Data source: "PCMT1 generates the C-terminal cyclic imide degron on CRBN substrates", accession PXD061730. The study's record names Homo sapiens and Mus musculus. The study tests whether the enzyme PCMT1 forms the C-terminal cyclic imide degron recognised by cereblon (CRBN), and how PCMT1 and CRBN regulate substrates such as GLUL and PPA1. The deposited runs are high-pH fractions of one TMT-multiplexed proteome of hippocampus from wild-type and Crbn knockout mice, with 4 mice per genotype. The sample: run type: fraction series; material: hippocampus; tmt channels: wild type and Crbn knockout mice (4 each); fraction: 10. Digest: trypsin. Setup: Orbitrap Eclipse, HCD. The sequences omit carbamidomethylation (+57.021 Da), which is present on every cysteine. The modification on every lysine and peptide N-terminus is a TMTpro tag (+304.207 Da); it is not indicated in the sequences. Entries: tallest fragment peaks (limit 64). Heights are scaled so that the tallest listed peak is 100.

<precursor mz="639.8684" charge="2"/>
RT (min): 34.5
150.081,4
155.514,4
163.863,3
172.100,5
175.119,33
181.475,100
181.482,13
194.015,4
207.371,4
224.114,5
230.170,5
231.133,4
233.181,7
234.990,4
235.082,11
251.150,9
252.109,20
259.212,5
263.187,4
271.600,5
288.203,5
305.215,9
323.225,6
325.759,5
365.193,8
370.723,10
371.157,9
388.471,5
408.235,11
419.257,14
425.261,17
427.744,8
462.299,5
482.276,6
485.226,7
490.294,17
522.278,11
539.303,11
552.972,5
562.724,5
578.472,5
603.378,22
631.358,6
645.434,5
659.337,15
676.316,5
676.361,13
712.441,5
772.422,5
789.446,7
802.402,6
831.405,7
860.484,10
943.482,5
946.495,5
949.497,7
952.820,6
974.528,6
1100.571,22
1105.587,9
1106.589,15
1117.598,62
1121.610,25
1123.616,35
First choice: NAIHNHIR (near certain, 99%)
Molecular formula: C49[13C]7H92N18[15N]2O14
Mass error: -4.3 ppm
Share of listed intensity explained: 32%
Bond coverage: 7 of 7
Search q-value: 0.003
Measured neutral mass: 1277.722 Da
Order taken from the database: none
Assigned peaks:
150.081,4 ?
155.514,4 ?
163.863,3 ?
172.100,5 ?
175.119,33 y1
181.475,100 ?
181.482,13 ?
194.015,4 ?
207.371,4 ?
224.114,5 ?
230.170,5 ?
231.133,4 ?
233.181,7 ?
234.990,4 ?
235.082,11 ?
251.150,9 ?
252.109,20 ?
259.212,5 ?
263.187,4 ?
271.600,5 ?
288.203,5 y2
305.215,9 whole tag
323.225,6 ?
325.759,5 ?
365.193,8 int. IHN
370.723,10 b4++
371.157,9 ?
388.471,5 ?
408.235,11 y3-NH3
419.257,14 b1
425.261,17 y3
427.744,8 b5++
462.299,5 a2
482.276,6 ?
485.226,7 ?
490.294,17 b2
522.278,11 y4-NH3
539.303,11 y4
552.972,5 ?
562.724,5 ?
578.472,5 ?
603.378,22 b3
631.358,6 precursor-NH3++
645.434,5 ?
659.337,15 y5-NH3
676.316,5 ?
676.361,13 y5
712.441,5 ?
772.422,5 y6-NH3
789.446,7 y6
802.402,6 ?
831.405,7 ?
860.484,10 y7
943.482,5 ?
946.495,5 ?
949.497,7 ?
952.820,6 ?
974.528,6 ?
1100.571,22 ?
1105.587,9 ?
1106.589,15 ?
1117.598,62 ?
1121.610,25 ?
1123.616,35 ?